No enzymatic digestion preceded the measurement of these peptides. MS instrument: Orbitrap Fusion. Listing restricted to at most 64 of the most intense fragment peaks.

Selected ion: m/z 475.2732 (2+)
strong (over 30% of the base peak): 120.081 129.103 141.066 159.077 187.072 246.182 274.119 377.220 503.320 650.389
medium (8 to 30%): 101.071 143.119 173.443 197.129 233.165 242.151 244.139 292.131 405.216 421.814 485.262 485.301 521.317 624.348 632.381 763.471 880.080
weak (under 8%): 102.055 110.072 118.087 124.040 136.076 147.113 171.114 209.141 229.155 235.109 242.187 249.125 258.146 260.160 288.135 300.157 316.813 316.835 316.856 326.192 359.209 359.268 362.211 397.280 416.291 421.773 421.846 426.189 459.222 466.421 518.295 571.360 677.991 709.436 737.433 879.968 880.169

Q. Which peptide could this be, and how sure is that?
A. GEIFSGIKV 0.99

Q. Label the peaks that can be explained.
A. 118.087 -> y_1 | 246.182 -> y_2 | 359.268 -> y_3 | 416.291 -> y_4 | 503.320 -> y_5 | 650.389 -> y_6 | 763.471 -> y_7 | 187.072 -> b_2 | 300.157 -> b_3 | 229.155 -> y_2-NH3 | 632.381 -> y_6-H2O | 159.077 -> a_2 | 143.119 -> int GI-CO | 171.114 -> int GI | 235.109 -> int FS | 242.187 -> int IK | 258.146 -> int SGI | 274.119 -> int FSG-H2O | 292.131 -> int FSG | 405.216 -> int IFSG | 102.055 -> Imm-E | 120.081 -> Imm-F

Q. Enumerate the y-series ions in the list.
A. y1, y2, y3, y4, y5, y6 and y7.

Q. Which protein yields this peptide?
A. Asparagine synthetase domain-containing protein 1 (ASNSD1, Q9NWL6), residues 77 to 85.